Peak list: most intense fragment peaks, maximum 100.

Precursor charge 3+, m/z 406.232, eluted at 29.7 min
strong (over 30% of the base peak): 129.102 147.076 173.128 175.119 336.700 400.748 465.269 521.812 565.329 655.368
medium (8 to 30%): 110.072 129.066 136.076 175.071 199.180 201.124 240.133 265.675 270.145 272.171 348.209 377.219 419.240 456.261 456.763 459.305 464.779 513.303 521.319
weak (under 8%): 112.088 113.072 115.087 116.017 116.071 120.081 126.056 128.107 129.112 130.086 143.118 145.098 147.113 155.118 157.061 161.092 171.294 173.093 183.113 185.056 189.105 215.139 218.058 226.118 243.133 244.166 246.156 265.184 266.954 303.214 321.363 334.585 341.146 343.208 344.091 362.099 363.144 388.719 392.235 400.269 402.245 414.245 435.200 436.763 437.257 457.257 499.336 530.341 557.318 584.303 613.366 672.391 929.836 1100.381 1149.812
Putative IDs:
1. SSLQ[Deamidated]KPRPFR - 0.99
Modifications: deamidation on Q4 | Formula: C54H89N17O15 | Explained intensity: 58% | Bonds covered: 7 of 9 | Protein: Leucine-rich repeat-containing protein 42 (LRRC42, Q9Y546) | Measured neutral mass: 1215.674 Da | Order taken from the database: P6-R7, P8-F9
Assignments: 175.12 = y1; 419.24 = y3; 672.39 = y5; 336.70 = y5++; 400.75 = y6++; 465.27 = y7++; 521.81 = y8++; 348.21 = y8+++; 565.33 = y9++; 377.22 = y9+++; 175.07 = b2; 655.37 = y5-NH3; 392.24 = y6-NH3++; 513.30 = y8-NH3++; 157.06 = b2-H2O; 270.15 = b3-H2O; 147.08 = a2; 173.13 = SL-CO internal; 183.11 = SL-H2O internal; 201.12 = SL internal; 215.14 = LQ[Deamidated]-CO internal; 243.13 = LQ[Deamidated] internal; 112.09 = imm R-NH3; 120.08 = imm F

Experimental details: Derived from Homo sapiens. Proteins were subjected to digestion with trypsin. The peptide ions were fragmented by HCD.